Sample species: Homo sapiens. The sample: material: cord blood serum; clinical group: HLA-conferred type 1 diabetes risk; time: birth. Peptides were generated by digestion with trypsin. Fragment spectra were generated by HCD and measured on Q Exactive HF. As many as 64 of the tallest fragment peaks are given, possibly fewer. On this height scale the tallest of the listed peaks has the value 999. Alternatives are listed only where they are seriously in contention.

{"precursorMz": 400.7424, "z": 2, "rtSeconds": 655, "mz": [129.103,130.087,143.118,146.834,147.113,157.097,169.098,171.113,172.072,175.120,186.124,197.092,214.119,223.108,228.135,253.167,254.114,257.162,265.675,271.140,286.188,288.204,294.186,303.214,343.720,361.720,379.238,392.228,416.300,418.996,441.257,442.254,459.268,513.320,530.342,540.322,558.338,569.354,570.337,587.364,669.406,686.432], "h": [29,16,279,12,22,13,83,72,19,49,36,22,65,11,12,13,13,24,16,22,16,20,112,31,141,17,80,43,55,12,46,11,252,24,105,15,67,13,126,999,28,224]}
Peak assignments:
y1 +K 147.113
y2 +R 303.214
y3 +L 416.300
y4 +N 530.342
y4²⁺ 265.675
y5 +G 587.364
y5²⁺ 294.186
y6 +V 686.432
y6²⁺ 343.720
b2 +[Carbamyl]-AV 214.119
b3 +G 271.140
y1-H2O 129.103
y1-NH3 130.087
y2-NH3 286.188
y4-NH3 513.320
y4-NH3²⁺ 257.162
y5-NH3 570.337
y6-NH3 669.406
a2 186.124
prec-NH3²⁺ 392.228
int(VG) 157.097
int(GN) 172.072
int(NL) 228.135
int(GNLR) 441.257
Leading candidate: [Carbamyl]-AVGNLRK, 0.80 / something unlisted, 0.20
Observed mass: 799.470 Da